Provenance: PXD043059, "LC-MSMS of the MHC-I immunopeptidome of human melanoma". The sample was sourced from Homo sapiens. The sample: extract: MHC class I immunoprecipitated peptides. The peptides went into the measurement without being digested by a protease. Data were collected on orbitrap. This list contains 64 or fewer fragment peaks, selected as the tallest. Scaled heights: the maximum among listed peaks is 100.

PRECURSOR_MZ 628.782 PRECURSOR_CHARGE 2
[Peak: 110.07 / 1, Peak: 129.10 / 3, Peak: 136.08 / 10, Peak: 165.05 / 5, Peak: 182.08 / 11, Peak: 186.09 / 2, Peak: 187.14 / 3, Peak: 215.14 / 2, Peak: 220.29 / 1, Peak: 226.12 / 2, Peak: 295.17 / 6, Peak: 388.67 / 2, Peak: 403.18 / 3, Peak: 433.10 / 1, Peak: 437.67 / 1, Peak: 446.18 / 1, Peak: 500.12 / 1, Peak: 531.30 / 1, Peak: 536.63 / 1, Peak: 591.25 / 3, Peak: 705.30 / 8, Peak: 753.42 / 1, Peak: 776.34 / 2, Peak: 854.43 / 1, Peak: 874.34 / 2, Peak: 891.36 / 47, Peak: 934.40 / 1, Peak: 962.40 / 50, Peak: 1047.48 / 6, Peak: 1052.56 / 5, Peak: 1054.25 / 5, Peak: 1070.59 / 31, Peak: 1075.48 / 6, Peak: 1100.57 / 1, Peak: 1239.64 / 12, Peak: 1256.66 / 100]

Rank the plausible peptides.
RMDSTNADALY (almost certain)

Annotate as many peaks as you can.
136.08 = immonium Y, 182.08 = y_1, 186.09 = internal NA, 295.17 = y_2, 388.67 = b_7^2, 403.18 = b_3, 437.67 = b_8-NH3^2, 446.18 = b_8^2, 591.25 = b_5, 705.30 = b_6, 776.34 = b_7, 874.34 = b_8-NH3, 891.36 = b_8, 934.40 = a_9, 962.40 = b_9, 1075.48 = b_10

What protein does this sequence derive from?
DnaJ homolog subfamily C member 7 (DNAJC7, Q99615), residues 204 to 214.

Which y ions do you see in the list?
y1 and y2.